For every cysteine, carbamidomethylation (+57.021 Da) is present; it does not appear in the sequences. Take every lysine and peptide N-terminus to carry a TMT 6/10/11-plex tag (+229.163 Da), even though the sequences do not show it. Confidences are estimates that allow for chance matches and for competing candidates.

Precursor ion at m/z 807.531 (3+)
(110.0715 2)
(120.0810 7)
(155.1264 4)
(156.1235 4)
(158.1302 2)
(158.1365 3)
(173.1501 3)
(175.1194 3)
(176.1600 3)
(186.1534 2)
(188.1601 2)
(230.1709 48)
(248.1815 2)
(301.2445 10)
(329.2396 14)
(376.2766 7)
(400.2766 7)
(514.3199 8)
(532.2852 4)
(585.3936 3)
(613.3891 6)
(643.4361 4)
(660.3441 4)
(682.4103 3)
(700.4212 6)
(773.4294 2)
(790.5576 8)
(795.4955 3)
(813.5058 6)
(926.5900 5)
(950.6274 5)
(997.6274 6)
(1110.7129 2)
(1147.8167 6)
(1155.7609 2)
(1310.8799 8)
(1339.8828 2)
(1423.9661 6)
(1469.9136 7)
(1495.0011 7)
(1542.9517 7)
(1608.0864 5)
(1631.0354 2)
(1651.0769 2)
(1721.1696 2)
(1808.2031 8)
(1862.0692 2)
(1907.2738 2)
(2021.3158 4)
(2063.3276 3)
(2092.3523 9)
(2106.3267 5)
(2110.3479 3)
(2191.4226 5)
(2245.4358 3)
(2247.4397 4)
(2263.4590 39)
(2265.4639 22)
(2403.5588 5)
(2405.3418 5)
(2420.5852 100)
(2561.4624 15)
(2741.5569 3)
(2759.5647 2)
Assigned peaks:
y1 376.2766
y3 790.5576
y4 1147.8167
y5 1310.8799
y6 1423.9661
y7 1495.0011
y8 1608.0864
y9 1721.1696
y10 1808.2031
y11 1907.2738
y12 2021.3158
y13 2092.3523
b1 329.2396
b2 400.2766
b3 514.3199
b4 613.3891
b5 700.4212
b6 813.5058
b7 926.5900
b8 997.6274
b9 1110.7129
b11 1631.0354
b5-H2O 682.4103
b6-H2O 795.4955
a1 301.2445
a4 585.3936
parent 2420.5852
intact tag 230.1709
Suggested sequence: VANVSLLALYKGKK
Probability: 0.99
Calculated mass: 2419.5702 Da
Protein: Small ribosomal subunit protein uS12 (RPS23, P62266)
Location: 125-138
Species: Homo sapiens

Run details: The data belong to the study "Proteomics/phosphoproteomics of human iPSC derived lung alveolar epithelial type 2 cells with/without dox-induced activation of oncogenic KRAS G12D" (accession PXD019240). The sample under study is from Homo sapiens. Sample details: strain: iPSC line with NKX2-1 GFP and SFTPC tdTomato reporters; material: iPSC-derived alveolar epithelial type 2 cells; genotype: doxycycline-inducible KRAS G12D in AAVS1; extract: whole proteome; tmt mix: doxycycline vs vehicle. Digestion enzyme: trypsin. For these measurements the instrument was Q Exactive HF-X. Fragment m/z values are singly charged equivalents where a charge could be assigned, and as recorded otherwise.